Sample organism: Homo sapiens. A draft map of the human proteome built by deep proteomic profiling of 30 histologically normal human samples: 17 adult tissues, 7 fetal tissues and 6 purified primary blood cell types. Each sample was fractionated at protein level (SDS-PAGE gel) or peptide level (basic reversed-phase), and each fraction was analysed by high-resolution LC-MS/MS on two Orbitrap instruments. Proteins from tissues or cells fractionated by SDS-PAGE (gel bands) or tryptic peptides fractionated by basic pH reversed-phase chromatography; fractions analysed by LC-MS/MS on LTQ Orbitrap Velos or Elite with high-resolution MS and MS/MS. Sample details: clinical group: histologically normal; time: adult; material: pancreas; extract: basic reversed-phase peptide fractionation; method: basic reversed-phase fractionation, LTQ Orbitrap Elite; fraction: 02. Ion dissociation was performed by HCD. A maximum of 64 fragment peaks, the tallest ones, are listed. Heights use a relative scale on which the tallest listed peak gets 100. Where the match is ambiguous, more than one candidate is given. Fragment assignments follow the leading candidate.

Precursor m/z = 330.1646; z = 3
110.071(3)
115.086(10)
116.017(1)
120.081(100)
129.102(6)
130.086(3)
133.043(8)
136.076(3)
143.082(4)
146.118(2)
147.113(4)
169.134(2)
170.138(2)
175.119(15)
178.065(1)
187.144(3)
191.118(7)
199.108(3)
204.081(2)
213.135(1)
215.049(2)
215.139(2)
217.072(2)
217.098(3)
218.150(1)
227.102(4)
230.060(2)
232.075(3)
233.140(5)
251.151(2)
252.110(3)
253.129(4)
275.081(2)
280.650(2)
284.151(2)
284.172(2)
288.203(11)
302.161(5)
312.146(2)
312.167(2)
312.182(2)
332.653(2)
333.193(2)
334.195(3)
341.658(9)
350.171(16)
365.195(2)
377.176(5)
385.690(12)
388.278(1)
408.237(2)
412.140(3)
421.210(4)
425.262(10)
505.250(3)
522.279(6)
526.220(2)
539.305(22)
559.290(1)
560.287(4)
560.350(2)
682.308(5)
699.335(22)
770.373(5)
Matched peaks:
y1 +R 175.119
y2 +L 288.203
y3 +H 425.262
y3++ 213.135
y4 +N 539.305
y5 +C[Carbamidomethyl] 699.335
y5++ 350.171
y6 +A 770.373
y6++ 385.690
y7++ +A 421.210
y3-NH3 408.237
y4-NH3 522.279
y5-NH3 682.308
y5-NH3++ 341.658
y6-NH3++ 377.176
a2 191.118
int(AA-CO) 115.086
int(AA) 143.082
int(AC[Carbamidomethyl]-CO) 204.081
int(AC[Carbamidomethyl]) 232.075
int(HL) 251.151
int(NH) 252.110
int(C[Carbamidomethyl]N) 275.081
int(NHL) 365.195
int(C[Carbamidomethyl]NH) 412.140
immonium H 110.071
immonium F 120.081
immonium C(cam) 133.043
Proposed peptides:
1. FAAC[Carbamidomethyl]NHLR - 0.99
Mods: carbamidomethylation on C4
Monoisotopic mass: 987.4709 Da
Precursor mass error: +1.1 ppm
Explained intensity: 77%
Source protein: Pancreatic triacylglycerol lipase (PNLIP, P16233)
Protein positions: 275-282
Taxon: Homo sapiens